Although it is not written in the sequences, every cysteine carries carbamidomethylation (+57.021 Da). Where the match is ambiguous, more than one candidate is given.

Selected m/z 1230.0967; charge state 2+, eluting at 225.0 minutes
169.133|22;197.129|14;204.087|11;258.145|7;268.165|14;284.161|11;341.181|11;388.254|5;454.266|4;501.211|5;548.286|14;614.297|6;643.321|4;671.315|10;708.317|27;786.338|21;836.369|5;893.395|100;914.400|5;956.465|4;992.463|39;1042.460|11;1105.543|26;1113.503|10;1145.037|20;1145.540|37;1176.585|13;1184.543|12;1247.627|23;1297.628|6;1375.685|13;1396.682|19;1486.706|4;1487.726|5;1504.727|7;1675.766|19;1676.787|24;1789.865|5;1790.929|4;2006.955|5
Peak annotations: y3 +LQK 388.254, y4 +C 548.286, y5 +C 708.317, y6 +Q 836.369, y7 +G 893.395, y8 +V 992.463, y9 +L 1105.543, y10 +A 1176.585, y11 +A 1247.627, y12 +Q 1375.685, y15 +GDQ 1675.766, y21^2 1145.037, b3 +GIP 268.165, b5 +VS 454.266, b7 +GC 671.315, b10 +LGD 956.465, y2-NH3 258.145, y13-NH3 1486.706, a7 643.321, int PV-CO 169.133, int PV 197.129, int PVS 284.161, int PVSG 341.181, int PVSGC 501.211, int PVSGCL 614.297, y21^2 iso1 1145.540
Rank 1: GIPVSGCLGDQQAALVGQCCLQK
Assignment confidence: near certain, 99%
Competing matches: none in contention
Bonds covered: 16 of 22
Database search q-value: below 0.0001
Source protein: Probable glycerol kinase (TRIADDRAFT_20207, B3RIG4)
Residues: 247-269
Observed mass: 2458.179 Da
Order taken from the database: G1-I2, V4-S5, G6-C7, G9-D10, L21-K23

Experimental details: The sample was prepared from Trichoplax sp. H2. The sample: material: whole animals. Cleaved with trypsin. Mass spectrometer Q Exactive, fragmentation HCD.